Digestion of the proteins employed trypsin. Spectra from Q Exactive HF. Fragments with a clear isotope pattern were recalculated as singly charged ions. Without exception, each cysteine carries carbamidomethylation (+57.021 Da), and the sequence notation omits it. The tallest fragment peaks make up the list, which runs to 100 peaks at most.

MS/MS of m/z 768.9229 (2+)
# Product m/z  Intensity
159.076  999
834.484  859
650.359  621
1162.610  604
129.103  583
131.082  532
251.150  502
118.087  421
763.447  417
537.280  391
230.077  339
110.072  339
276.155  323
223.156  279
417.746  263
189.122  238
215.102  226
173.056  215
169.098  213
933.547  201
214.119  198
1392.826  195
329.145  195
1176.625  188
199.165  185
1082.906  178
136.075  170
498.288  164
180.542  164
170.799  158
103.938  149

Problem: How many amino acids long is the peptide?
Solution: A total of 16 residues.

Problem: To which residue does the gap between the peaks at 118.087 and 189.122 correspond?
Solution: Difference 71.035, in line with alanine (A) (residue mass 71.037).

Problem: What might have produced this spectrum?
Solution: HITGQILAVDGGVSAV (very high, 99%)

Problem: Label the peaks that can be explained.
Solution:
ion	m/z
internal-TG	159.076
b8	834.484
b6	650.359
b12	1162.610
internal-TG-CO	131.082
b2	251.150
y1	118.087
b7	763.447
b5	537.280
internal-DGG	230.077
immonium H	110.072
y3	276.155
a2	223.156
b8^2+	417.746
y2	189.122
internal-VD	215.102
internal-DG	173.056
b9	933.547
internal-GGV	214.119
internal-VDGG	329.145

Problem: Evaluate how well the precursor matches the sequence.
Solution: Theory gives m/z 768.9227; the error is then +0.3 ppm.

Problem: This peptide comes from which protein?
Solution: SDR family oxidoreductase (H16_A1531, Q0KBF8), residues 245 to 260.

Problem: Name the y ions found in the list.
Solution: y1, y2 and y3.